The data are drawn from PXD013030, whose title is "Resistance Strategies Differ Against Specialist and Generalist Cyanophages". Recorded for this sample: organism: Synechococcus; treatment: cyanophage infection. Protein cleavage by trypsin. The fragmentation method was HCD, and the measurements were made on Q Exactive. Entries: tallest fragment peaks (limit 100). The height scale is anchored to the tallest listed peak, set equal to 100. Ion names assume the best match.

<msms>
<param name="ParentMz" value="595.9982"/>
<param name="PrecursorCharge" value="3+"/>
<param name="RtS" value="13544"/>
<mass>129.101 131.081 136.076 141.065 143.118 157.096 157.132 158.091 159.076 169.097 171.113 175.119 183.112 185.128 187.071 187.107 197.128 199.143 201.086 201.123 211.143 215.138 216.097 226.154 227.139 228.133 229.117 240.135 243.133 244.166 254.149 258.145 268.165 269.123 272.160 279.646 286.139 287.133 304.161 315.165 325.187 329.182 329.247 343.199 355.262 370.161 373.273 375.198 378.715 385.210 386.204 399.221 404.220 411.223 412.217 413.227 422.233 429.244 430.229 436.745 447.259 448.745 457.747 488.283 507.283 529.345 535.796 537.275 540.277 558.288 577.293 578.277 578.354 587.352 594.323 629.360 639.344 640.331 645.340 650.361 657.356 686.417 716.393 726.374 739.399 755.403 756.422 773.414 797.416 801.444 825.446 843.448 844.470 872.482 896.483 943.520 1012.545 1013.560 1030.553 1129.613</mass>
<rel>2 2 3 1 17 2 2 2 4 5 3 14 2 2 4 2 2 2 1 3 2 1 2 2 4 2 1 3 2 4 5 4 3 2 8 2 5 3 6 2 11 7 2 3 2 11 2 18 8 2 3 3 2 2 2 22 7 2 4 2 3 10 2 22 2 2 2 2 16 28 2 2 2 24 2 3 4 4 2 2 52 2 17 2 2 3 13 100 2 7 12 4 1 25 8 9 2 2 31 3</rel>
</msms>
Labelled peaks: 129.10 (VG-CO internal); 131.08 (AS-CO internal); 141.07 (AS-H2O internal); 143.12 (a1); 157.10 (VG internal); 157.13 (LA-CO internal); 158.09 (y1-NH3); 159.08 (AS internal); 169.10 (VS-H2O internal); 171.11 (b1); 175.12 (y1); 185.13 (LA internal); 187.07 (GE internal); 187.11 (VS internal); 199.14 (VV internal); 201.09 (AE internal); 201.12 (EV-CO internal); 216.10 (SQ internal); 228.13 (QV internal); 229.12 (EV internal); 240.14 (VSA-H2O internal); 244.17 (a2); 254.15 (b2-H2O); 258.15 (VSA internal); 272.16 (b2); 286.14 (VGE internal); 287.13 (y2-NH3); 304.16 (y2); 315.17 (SQV internal); 325.19 (b3-H2O); 343.20 (b3); 375.20 (y3); 385.21 (VGEV internal); 386.20 (ASQV internal); 399.22 (GEVL internal); 412.22 (b4-H2O); 430.23 (b4); 436.75 (y8²⁺); 488.28 (y4); 540.28 (b5-H2O); 558.29 (b5); 587.35 (y5); 629.36 (a6); 639.34 (b6-H2O); 640.33 (b6-NH3); 657.36 (b6); 716.39 (y6); 739.40 (b7-NH3); 755.40 (y7-H2O); 756.42 (b7); 773.41 (y7); 825.45 (b8-H2O); 872.48 (y8); 896.48 (b9-H2O); 943.52 (y9); 1012.55 (y10-H2O); 1013.56 (b10); 1030.55 (y10); 1129.61 (y11)
Peptide: [+57.0215]-LTASQVVSAVGEVLAER
Estimated confidence: 60%
Precursor neutral mass: 1784.973 Da